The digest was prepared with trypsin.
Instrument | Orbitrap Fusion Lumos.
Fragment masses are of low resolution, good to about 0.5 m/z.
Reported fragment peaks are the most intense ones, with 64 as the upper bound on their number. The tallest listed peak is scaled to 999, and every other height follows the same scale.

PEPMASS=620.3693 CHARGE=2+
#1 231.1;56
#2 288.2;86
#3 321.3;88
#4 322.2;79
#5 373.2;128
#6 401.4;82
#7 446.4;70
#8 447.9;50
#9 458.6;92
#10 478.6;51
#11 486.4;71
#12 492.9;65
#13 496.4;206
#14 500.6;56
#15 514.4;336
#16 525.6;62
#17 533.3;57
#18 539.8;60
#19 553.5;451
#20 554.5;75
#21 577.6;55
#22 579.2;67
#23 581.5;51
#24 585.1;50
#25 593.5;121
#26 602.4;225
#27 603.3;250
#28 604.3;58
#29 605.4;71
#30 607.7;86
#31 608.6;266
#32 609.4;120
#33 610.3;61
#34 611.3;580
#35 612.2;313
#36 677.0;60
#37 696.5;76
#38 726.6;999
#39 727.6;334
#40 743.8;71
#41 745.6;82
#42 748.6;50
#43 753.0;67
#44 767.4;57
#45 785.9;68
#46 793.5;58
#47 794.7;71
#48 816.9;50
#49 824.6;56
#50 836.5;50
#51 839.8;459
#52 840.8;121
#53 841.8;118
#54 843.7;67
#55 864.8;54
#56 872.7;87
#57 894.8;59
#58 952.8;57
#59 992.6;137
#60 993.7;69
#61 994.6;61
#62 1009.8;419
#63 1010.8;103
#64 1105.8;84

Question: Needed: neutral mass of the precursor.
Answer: The neutral mass is 1238.724 Da, from (m/z − 1.00728) × 2.

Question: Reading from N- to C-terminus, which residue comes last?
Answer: Arginine (R).

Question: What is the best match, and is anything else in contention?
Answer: TEGLLPLEVLR 99%

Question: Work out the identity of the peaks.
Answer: y6 = 726.6, y7 +L = 839.8, y9 +GL = 1009.8, b2 +TE = 231.1, b4 +GL = 401.4, b5 +L = 514.4, y9-NH3 = 992.6, b5-H2O = 496.4, b6-H2O = 593.5, a4 = 373.2, a5 = 486.4, b3 or y2 = 288.2, y6 iso1 = 727.6, y7 iso1 = 840.8, y9-NH3 iso1 = 993.7, y9 iso1 = 1010.8

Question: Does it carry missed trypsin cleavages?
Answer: There are none.